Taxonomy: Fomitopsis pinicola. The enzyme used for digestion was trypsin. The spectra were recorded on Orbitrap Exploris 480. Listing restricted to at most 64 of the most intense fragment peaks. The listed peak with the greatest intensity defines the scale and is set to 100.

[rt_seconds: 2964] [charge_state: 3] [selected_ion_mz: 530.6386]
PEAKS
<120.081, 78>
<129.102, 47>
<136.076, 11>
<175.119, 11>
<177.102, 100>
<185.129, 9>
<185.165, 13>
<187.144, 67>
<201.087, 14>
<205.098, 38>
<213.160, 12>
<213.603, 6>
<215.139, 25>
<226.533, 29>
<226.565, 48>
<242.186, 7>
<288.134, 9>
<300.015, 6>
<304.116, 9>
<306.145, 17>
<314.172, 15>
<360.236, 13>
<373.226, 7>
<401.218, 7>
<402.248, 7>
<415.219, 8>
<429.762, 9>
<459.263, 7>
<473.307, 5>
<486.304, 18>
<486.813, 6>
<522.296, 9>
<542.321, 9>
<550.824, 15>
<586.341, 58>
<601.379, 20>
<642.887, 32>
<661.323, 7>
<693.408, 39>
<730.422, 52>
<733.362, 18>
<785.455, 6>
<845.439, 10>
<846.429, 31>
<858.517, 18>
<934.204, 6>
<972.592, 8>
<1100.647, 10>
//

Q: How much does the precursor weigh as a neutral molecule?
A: It is 1588.894 Da, since (m/z − 1.00728) × 3 gives that value.

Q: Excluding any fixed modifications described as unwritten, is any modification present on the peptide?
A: No modifications to list.

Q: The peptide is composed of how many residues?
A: 15 residues.

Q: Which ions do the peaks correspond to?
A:
imm F: 120.081
y1-H2O: 129.102
a2: 177.102
int LA: 185.129
int TL-CO: 187.144
int AE: 201.087
b2: 205.098
int TL: 215.139
int LK: 242.186
b3-H2O: 288.134
b3: 306.145
int LAE: 314.172
y3: 360.236
b4-H2O: 401.218
int TLAE: 415.219
y8 2+: 429.762
y9 2+: 486.304
y10 2+: 550.824
y11 2+: 586.341
y6: 601.379
y12 2+: 642.887
y13 2+: 693.408
y7: 730.422
y8: 858.517
y10: 1100.647

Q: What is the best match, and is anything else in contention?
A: {"GFTLAELKEAGIGRK": 0.99}

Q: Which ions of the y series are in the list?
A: y3, y6, y7, y8, y9, y10, y11, y12 and y13.